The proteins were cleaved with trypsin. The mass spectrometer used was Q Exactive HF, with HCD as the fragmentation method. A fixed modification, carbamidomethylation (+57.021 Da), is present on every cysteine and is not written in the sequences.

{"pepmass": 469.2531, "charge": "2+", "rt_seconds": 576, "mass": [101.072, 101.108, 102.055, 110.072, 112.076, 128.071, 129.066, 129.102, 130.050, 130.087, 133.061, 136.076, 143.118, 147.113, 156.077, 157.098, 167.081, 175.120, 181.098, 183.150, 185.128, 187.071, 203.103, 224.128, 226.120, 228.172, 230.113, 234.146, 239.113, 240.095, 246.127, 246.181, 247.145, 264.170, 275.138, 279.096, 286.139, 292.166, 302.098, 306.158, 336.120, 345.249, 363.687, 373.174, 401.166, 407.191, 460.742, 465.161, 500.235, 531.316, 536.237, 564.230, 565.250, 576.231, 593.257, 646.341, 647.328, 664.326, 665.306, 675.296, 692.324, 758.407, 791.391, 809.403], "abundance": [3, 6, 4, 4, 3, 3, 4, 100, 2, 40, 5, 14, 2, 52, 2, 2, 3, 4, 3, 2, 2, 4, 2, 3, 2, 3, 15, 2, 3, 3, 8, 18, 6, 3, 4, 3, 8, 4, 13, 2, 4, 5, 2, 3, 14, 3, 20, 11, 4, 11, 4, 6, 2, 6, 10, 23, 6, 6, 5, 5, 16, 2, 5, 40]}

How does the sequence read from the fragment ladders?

The uncharged mass of the precursor at m/z 469.2531 (2+) is 936.492 Da.

Start at 19.018 (water plus a proton) and follow the y series from the C-terminus:
y1 147.113: +128.095 = K
y2 246.181: +99.068 = V
y3 345.249: +99.068 = V
y? 531.316: +186.067 = a gap that could be W, or A + D, or E + G
y? 646.341: +115.025 = D
y? 809.403: +163.062 = Y
Interval from the last y ion to the full peptide (MH+): 128.10 = K

The b series is read from the N-terminus and starts from a proton (1.007):
b2 292.166: +291.159 = a gap that could be K + Y
b3 407.191: +115.025 = D
b? 593.257: +186.066 = a gap that could be W, or A + D, or E + G
b? 692.324: +99.067 = V
b? 791.391: +99.067 = V
Delta (MH+ - H2O - last b): 128.10 = K

So far the sequence reads KYD[gap 186.066]VVK, with masses in place of the unread parts.

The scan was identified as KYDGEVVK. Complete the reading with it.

Gap 186.066 -> GE (186.064)
Calculated mass 936.492 Da; observed 936.492 Da.

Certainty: confident
Peak assignments: 147.113: y1; 246.181: y2; 345.249: y3; 531.316: y5; 646.341: y6; 809.403: y7; 292.166: b2; 407.191: b3; 593.257: b5; 692.324: b6; 791.391: b7; 129.102: y1-H2O; 130.087: y1-NH3; 228.172: y2-H2O; 275.138: b2-NH3; 576.231: b5-NH3; 675.296: b6-NH3; 101.108: a1; 264.170: a2; 664.326: a6; 460.742: prec-NH3 2+; 187.071: internal GE; 279.096: internal YD; 286.139: internal GEV; 302.098: internal DGE; 336.120: internal YDG; 401.166: internal DGEV; 465.161: internal YDGE; 102.055: E immonium; 136.076: Y immonium